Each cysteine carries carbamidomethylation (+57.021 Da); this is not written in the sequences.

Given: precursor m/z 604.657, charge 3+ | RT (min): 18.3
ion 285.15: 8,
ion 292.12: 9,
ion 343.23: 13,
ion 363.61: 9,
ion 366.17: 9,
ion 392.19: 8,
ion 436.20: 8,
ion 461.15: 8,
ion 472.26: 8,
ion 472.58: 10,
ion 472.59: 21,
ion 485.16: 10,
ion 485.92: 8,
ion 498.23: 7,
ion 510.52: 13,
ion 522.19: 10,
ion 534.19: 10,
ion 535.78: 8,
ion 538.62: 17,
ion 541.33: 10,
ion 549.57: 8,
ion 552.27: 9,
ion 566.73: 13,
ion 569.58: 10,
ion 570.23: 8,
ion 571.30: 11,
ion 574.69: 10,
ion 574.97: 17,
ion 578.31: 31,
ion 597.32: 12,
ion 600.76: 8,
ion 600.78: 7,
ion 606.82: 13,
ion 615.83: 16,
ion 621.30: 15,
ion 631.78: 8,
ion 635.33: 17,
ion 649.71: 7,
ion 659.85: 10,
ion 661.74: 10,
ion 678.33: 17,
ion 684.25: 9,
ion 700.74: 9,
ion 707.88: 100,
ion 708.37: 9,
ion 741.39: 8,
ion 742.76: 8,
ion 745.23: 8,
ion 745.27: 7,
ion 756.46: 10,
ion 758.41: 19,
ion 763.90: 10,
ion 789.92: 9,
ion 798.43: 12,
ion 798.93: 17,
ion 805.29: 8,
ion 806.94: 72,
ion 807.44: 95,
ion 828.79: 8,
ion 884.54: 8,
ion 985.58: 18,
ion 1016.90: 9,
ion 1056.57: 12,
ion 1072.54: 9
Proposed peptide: AQPTPSSSATQSKPTPVK (99%)
PTMs: none; Calculated mass: 1810.9425 Da; Backbone bonds with an ion: 9 of 17; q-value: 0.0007; From protein: WD repeat-containing protein 5 (WDR5, P61964); Residues: 15-32; Taxon: Homo sapiens; Order taken from the database: A1-Q2, P5-S6, S7-A9, S12-K13, P14-T15, P16-K18
Explained peaks: y_3 = 343.23, y_5 = 541.33, y_12-18^2 = 606.82, y_12^2 = 615.83, y_14^2 = 707.88, y_7 = 756.46, y_15^2 = 758.41, y_16-17^2 = 798.43, y_16-17^2 13C = 798.93, y_16^2 = 806.94, y_16^2 13C = 807.44, y_8 = 884.54, y_9 = 985.58

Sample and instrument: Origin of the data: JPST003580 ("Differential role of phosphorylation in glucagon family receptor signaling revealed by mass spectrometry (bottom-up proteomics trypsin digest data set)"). Sample source (organism): Homo sapiens. Sample conditions: strain: FreeStyle 293-F; material: cells; treatment: biotinylated GCGR antagonist; dose: 1 µM; time: 10 min. The digesting enzyme was trypsin.